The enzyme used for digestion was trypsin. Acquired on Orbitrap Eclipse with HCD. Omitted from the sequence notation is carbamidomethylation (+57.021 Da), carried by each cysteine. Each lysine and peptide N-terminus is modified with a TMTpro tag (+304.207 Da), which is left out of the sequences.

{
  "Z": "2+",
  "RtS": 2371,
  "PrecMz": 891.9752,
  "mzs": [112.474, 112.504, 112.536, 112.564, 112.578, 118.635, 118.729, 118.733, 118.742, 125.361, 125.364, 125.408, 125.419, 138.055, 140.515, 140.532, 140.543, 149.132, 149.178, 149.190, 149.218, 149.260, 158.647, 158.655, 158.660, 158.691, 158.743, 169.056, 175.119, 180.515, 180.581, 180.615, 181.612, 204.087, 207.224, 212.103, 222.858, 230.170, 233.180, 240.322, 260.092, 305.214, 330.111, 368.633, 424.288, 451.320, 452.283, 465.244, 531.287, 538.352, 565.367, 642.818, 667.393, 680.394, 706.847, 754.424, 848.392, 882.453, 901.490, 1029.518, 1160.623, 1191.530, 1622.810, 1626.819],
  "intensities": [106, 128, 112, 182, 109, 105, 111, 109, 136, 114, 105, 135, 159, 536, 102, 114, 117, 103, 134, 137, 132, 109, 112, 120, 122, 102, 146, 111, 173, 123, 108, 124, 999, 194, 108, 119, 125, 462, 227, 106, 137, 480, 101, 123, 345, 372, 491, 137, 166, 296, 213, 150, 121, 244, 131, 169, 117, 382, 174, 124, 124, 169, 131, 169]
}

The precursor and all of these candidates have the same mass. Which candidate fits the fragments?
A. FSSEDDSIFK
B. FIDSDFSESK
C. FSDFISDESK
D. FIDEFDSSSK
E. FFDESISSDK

B fits best. Matched b and y ions stand at 2 for A, 10 for B, 4 for C, 5 for D and 2 for E.

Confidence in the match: 99%
Identified fragments: 305.21 tag ion, 424.29 a1, 451.32 y1, 452.28 b1, 538.35 y2, 565.37 b2, 667.39 y3, 680.39 b3, 754.42 y4, 882.45 b5, 901.49 y5, 1029.52 b6